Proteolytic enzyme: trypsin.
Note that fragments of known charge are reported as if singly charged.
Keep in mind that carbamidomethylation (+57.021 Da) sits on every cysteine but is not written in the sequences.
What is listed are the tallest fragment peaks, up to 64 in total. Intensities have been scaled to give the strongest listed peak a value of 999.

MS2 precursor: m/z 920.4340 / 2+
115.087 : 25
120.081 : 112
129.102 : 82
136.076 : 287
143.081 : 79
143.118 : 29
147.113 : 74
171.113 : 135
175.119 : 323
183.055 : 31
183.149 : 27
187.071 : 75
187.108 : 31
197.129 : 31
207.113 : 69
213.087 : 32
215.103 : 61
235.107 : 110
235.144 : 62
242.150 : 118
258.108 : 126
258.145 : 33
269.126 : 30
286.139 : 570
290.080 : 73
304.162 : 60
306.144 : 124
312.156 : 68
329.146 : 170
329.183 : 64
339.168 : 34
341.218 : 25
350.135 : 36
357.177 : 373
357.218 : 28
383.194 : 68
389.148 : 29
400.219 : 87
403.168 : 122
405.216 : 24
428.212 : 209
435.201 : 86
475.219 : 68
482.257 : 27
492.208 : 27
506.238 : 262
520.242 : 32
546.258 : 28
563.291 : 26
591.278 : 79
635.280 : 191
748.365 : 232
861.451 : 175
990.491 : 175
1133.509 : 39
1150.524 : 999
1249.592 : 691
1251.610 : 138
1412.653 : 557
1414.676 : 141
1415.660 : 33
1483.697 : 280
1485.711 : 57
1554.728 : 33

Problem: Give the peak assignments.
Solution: 175.12: y1 +R, 304.16: y2 +E, 435.20: y3 +M, 506.24: y4 +A, 635.28: y5 +E, 748.37: y6 +L, 861.45: y7 +I, 990.49: y8 +E, 1150.52: y9 +C, 1249.59: y10 +V, 1412.65: y11 +Y, 1483.70: y12 +A, 1554.73: y13 +A, 187.07: b2 +AD, 286.14: b3 +V, 357.18: b4 +A, 428.21: b5 +A, 591.28: b6 +Y, 339.17: b4-H2O, 258.15: a3, 329.18: a4, 400.22: a5, 115.09: internal AA-CO, 143.08: internal AA, 143.12: internal VA-CO, 171.11: internal VA, 187.11: internal DV-CO, 207.11: internal AY-CO, 215.10: internal DV, 235.11: internal AY, 242.15: internal VAA, 290.08: internal CE, 306.14: internal AAY, 389.15: internal VCE, 405.22: internal VAAY, 136.08: immonium Y

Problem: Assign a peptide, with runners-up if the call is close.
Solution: ADVAAYVCEILEAMER, 0.99

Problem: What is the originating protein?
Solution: mitogen-activated protein kinase kinase (LOC118264157, A0A9R0CXA3, Spodoptera frugiperda), residues 379 to 394; the same sequence is also encoded elsewhere (other genes: 2).

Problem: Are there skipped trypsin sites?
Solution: Missed sites: 0.

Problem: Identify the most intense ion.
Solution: Peak at m/z 1150.524, assigned y9: the last 9 residues (CEILEAMER), charge 1+.

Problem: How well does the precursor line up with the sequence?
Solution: The theoretical value, m/z 920.4344, yields a relative error of -0.4 ppm.